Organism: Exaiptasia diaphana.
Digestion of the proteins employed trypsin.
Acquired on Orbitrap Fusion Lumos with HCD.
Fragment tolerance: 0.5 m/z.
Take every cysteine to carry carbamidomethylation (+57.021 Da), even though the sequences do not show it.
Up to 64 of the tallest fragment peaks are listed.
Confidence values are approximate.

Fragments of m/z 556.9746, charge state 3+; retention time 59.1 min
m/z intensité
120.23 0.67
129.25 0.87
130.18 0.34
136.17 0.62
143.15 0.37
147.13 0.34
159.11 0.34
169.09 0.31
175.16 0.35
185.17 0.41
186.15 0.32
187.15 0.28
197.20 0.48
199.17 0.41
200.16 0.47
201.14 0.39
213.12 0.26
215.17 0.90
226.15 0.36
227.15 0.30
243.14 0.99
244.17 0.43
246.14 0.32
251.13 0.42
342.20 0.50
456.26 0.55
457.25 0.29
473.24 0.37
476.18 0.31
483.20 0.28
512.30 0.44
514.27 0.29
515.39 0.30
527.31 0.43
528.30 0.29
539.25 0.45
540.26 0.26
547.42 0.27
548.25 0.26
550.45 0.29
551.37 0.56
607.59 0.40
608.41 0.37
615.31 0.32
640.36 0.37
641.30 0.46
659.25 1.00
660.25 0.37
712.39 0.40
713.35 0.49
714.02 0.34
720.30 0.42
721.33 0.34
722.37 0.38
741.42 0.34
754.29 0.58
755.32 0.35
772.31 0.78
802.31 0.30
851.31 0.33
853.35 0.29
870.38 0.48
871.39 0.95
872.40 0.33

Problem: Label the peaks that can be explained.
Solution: 175.16 y1; 512.30 y4; 641.30 y5; 754.29 y6; 853.35 y7; 615.31 y10²⁺; 713.35 y12²⁺; 514.27 y13³⁺; 539.25 b5; 136.17 imm. Y; 755.32 y6 iso1

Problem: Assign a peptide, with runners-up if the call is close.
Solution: KDPVVNYVLEHSLR (99%)

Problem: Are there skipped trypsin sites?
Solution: missed=1; after K1.

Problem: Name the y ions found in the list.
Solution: y1, y4, y5, y6, y7, y10, y12 and y13.

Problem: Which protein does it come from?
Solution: Caffeoyl-CoA O-methyltransferase (A0A913XWG8), residues 19 to 32; the same sequence is also encoded elsewhere (other genes: 1).

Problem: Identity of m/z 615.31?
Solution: m/z 615.31 corresponds to y10²⁺, i.e. the last 10 residues (VNYVLEHSLR), charge 2+.